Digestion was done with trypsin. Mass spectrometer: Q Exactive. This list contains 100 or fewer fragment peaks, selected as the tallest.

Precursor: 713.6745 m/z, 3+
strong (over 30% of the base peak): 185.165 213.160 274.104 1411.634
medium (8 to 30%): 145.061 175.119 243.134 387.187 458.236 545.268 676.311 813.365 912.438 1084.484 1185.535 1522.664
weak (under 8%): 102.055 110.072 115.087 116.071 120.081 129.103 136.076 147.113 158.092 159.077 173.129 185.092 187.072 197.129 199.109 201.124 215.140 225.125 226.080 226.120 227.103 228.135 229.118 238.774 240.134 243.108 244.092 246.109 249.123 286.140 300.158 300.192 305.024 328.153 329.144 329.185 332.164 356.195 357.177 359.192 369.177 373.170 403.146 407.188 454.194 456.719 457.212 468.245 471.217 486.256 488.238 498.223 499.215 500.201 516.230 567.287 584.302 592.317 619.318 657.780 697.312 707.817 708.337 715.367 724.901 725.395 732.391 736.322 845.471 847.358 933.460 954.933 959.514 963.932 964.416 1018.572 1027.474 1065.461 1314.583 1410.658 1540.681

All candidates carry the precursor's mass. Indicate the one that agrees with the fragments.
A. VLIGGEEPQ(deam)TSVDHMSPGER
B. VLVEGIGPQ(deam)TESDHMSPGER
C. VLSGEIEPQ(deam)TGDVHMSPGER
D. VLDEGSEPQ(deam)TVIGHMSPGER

C, peptide VLSGEIEPQ(deam)TGDVHMSPGER.

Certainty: 99%
Peaks accounted for: immonium E (102.055), immonium H (110.072), SG internal (145.061), y1-NH3 (158.092), TG internal (159.077), LS-CO internal (173.129), y1 (175.119), SP internal (185.092), a2 (185.165), GE internal (187.072), EP-CO internal (199.109), LS internal (201.124), b2 (213.160), EI-CO internal (215.140), EI-H2O internal (225.125), EP internal (227.103), EI internal (243.134), SGE internal (274.104), GEI internal (300.158), b3 (300.192), PQ(deam)T internal (328.153), TGDV internal (373.170), LSGE internal (387.187), Q(deam)TGD internal (403.146), y7++ (407.188), y8++ (456.719), y4 (458.236), b5-H2O (468.245), b5 (486.256), PQ(deam)TGD internal (500.201), y5 (545.268), y6 (676.311), y13-H2O++ (697.312), y7 (813.365), y8 (912.438), y18-H2O++ (954.933), y18++ (963.932), y9 (1027.474), y10 (1084.484), y11 (1185.535), y12 (1314.583), y13 (1411.634), y14-H2O (1522.664), y14 (1540.681)